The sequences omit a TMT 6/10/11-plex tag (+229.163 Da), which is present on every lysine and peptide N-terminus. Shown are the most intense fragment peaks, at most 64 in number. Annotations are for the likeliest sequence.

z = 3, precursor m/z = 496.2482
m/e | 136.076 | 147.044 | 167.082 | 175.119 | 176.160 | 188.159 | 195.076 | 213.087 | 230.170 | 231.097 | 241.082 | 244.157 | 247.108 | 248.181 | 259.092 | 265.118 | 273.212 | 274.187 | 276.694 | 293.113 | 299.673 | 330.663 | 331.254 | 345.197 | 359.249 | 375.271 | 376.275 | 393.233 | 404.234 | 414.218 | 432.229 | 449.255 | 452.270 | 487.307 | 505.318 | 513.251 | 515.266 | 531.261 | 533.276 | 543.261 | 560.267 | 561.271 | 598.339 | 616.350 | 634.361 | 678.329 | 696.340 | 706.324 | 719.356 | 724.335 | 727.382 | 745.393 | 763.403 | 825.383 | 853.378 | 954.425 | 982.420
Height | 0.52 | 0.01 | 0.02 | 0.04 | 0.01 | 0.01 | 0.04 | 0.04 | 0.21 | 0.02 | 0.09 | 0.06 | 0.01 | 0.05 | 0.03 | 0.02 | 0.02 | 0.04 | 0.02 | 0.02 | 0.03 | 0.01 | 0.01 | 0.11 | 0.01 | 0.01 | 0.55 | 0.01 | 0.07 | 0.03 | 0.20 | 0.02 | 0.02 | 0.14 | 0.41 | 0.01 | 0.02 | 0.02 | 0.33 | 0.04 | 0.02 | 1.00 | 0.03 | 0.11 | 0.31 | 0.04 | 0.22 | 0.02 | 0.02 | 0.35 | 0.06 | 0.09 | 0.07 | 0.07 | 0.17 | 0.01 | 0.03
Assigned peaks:
imm Y	136.076
intact tag	230.170
int EE-CO	231.097
int EE-H2O	241.082
y2-H2O++	244.157
int EE	259.092
int EY-CO	265.118
int EY	293.113
b1+	345.197
y1-NH3+	359.249
y1+	376.275
a2+	404.234
b2-H2O+	414.218
b2+	432.229
y2-H2O+	487.307
y2+	505.318
a3+	533.276
b3-H2O+	543.261
b3+	561.271
y3-H2O+	616.350
y3+	634.361
a4+	696.340
b4-H2O+	706.324
b4+	724.335
y4-H2O+	745.393
y4+	763.403
a5+	825.383
b5+	853.378
a6+	954.425
b6+	982.420
Suggested sequence: DSEYEEEK, probability 99%
Modified residues: only the fixed ones
Molecular formula: C58[13C]8H101N11[15N]2O25
Error: -0.9 ppm
Matched intensity: 89%
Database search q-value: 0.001

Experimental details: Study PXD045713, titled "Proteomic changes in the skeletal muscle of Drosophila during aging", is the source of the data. Sample species: Drosophila melanogaster. Experimental condition: run type: fraction series; strain: w1118; material: thorax (skeletal muscle), male; mixed conditions: age 1 week and 8 weeks; fraction: 10. The protease used was trypsin. Which instrument and fragmentation? Orbitrap Fusion and HCD.